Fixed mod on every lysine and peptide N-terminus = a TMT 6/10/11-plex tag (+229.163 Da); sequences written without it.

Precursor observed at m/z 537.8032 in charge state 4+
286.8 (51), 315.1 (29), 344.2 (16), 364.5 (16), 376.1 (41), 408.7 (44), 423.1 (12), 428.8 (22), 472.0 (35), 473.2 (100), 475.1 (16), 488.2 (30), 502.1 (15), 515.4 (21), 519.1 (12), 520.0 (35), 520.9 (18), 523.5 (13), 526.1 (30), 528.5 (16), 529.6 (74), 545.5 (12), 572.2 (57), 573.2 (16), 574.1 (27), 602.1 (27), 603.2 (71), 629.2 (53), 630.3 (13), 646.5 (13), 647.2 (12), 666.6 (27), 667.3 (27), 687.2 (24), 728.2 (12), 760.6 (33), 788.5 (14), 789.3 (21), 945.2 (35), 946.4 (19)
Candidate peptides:
#1 SEQLEELFSQVGPVK: almost certain, 99%
Modifications: only the fixed ones | Calculated mass: 2147.1880 Da | Mass error: -2.0 ppm | Backbone bonds with an ion: 12 of 14 | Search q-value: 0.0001 | Protein match: RNA-binding protein 28 (RBM28, Q9NW13) | Location: 17-31 | Neutral mass: 2147.184 Da
Ion assignments:
ion	m/z
y4^2	315.1
b4^2	344.2
y1	376.1
y6^2	428.8
y7^2	472.0
y2	475.1
b7^2	529.6
y8^2	545.5
y3	572.2
y3+i	573.2
b3	574.1
y9^2	602.1
b8^2	603.2
y4	629.2
y4+i	630.3
b9^2	647.2
y10^2	666.6
b4	687.2
y5	728.2
b11^2	760.6
b12^2	789.3
b6	945.2

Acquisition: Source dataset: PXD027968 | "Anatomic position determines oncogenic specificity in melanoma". The sample material stems from Homo sapiens. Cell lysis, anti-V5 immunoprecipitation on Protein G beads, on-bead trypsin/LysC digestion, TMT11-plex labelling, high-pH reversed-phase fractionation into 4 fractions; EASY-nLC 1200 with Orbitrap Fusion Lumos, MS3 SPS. Sample details: strain: WM3918; material: melanoma cells; genotype: CRKL overexpression; extract: anti-V5 immunoprecipitation; multiplexed groups: V5-tagged CRKL bait (6 replicates) and untagged CRKL control (5 replicates). Proteins were subjected to digestion with trypsin. Mass spectrometer: Orbitrap Fusion Lumos. Fragmentation method: CID. Fragments were measured at unit resolution, so match them within 0.5 m/z.